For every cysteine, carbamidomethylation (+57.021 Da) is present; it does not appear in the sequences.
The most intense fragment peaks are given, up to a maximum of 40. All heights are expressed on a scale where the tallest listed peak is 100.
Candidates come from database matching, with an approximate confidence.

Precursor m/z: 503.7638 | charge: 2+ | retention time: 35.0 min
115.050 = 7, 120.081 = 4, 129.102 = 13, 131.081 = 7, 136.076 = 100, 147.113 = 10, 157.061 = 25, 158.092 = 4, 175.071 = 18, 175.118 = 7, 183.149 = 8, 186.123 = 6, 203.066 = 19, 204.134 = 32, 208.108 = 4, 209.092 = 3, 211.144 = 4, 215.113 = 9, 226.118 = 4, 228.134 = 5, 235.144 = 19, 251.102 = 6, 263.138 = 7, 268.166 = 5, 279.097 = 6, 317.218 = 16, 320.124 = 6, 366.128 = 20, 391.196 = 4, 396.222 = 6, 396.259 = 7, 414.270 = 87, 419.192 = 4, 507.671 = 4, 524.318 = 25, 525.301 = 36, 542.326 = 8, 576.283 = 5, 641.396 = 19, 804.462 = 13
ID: SDYVQPLGK, 99%
Chemical formula: C45H71N11O15
Theoretical neutral mass: 1005.5131 Da
Intensity explained: 81%
Source protein: LanC-like protein 3 (LANCL3, Q6ZV70)
Protein positions: 141-149
Taxon: Homo sapiens
Neutral mass: 1005.513 Da
Fragment ions:
115.050 = 7 unassigned, 120.081 = 4 unassigned, 129.102 = 13 y1-H2O, 131.081 = 7 unassigned, 136.076 = 100 imm Y, 147.113 = 10 y1, 157.061 = 25 unassigned, 158.092 = 4 unassigned, 175.071 = 18 a2, 175.118 = 7 unassigned, 183.149 = 8 internal PL-CO, 186.123 = 6 y2-H2O, 203.066 = 19 b2, 204.134 = 32 y2, 208.108 = 4 unassigned, 209.092 = 3 unassigned, 211.144 = 4 internal PL, 215.113 = 9 unassigned, 226.118 = 4 internal QP, 228.134 = 5 internal VQ, 235.144 = 19 internal YV-CO, 251.102 = 6 internal DY-CO, 263.138 = 7 internal YV, 268.166 = 5 internal PLG, 279.097 = 6 internal DY, 317.218 = 16 y3, 320.124 = 6 unassigned, 366.128 = 20 b3, 391.196 = 4 internal YVQ, 396.222 = 6 internal QPLG, 396.259 = 7 y4-H2O, 414.270 = 87 y4, 419.192 = 4 unassigned, 507.671 = 4 unassigned, 524.318 = 25 unassigned, 525.301 = 36 y5-NH3, 542.326 = 8 y5, 576.283 = 5 unassigned, 641.396 = 19 y6, 804.462 = 13 y7

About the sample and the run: Origin (species): Homo sapiens. The sample: clinical group: histologically normal; time: adult; material: spinal cord; extract: basic reversed-phase peptide fractionation; method: basic reversed-phase fractionation, LTQ Orbitrap Elite; fraction: 23. Digestion enzyme: trypsin. The peptide ions were fragmented by HCD.